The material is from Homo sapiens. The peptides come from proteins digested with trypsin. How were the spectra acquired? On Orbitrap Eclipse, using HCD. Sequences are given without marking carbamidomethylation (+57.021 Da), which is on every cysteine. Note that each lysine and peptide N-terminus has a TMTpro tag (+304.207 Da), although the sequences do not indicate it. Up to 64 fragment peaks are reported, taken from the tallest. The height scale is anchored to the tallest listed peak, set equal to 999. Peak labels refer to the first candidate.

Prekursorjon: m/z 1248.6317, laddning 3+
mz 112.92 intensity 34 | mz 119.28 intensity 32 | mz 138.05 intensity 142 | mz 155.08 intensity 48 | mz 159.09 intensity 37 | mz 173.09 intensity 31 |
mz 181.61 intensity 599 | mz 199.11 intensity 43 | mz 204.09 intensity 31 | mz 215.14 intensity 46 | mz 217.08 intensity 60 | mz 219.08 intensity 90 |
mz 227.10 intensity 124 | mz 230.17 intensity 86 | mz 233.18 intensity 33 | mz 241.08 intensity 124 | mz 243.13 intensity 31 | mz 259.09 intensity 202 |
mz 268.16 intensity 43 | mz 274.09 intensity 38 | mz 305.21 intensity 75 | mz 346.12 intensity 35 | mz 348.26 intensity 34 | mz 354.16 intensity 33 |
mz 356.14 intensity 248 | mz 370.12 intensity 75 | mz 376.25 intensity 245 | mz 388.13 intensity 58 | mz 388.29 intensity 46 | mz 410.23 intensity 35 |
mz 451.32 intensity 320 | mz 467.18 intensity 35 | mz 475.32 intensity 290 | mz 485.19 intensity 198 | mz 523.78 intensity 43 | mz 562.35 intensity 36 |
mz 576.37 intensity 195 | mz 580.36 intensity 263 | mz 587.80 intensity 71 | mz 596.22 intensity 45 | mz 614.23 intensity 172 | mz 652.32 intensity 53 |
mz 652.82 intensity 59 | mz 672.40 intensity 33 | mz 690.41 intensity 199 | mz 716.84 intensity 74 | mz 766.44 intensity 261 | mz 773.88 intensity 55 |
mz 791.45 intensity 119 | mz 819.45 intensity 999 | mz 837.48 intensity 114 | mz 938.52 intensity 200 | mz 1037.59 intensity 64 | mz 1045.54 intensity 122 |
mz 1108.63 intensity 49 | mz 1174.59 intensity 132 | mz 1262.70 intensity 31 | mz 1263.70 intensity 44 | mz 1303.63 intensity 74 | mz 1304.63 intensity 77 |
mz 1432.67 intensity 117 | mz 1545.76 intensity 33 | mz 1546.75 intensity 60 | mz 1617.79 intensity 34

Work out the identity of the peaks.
{"y1 +K": 451.32, "y2 +E": 580.36, "y3 +W": 766.44, "y4 +A": 837.48, "y5 +T": 938.52, "y6 +V": 1037.59, "y7 +A": 1108.63, "b1 +A": 376.25, "b2 +V": 475.32, "b3 +T": 576.37, "b4 +N": 690.41, "b5 +E": 819.45, "b7 +PE": 1045.54, "b8 +E": 1174.59, "b9 +E": 1303.63, "b10 +E": 1432.67, "b11 +L": 1545.76, "y2-18": 562.35, "y9-64": 1262.70, "b4-18": 672.40, "a1": 348.26, "a5": 791.45, "int AT-18": 155.08, "int AT": 173.09, "int EP-28": 199.11, "int TL": 215.14, "int SE": 217.08, "int AM[Oxidation]": 219.08, "int EP": 227.10, "int EE-18": 241.08, "int EL": 243.13, "int EE": 259.09, "int SEE": 346.12, "int EPE": 356.14, "int EEE-18": 370.12, "int EEE": 388.13, "int EPEE": 485.19, "int PEEEE": 614.23, "Imm-W": 159.09, "intact tag": 305.21, "y9-64 13C": 1263.70, "b9 13C": 1304.63, "b11 13C": 1546.75}

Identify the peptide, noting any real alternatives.
#1 AVTNEPEEEELATLSEEEIAM[Oxidation]AVTAWEK | 99%

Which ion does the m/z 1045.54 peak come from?
At m/z 1045.54: b7, corresponding to the first 7 residues (AVTNEPE), charge 1+.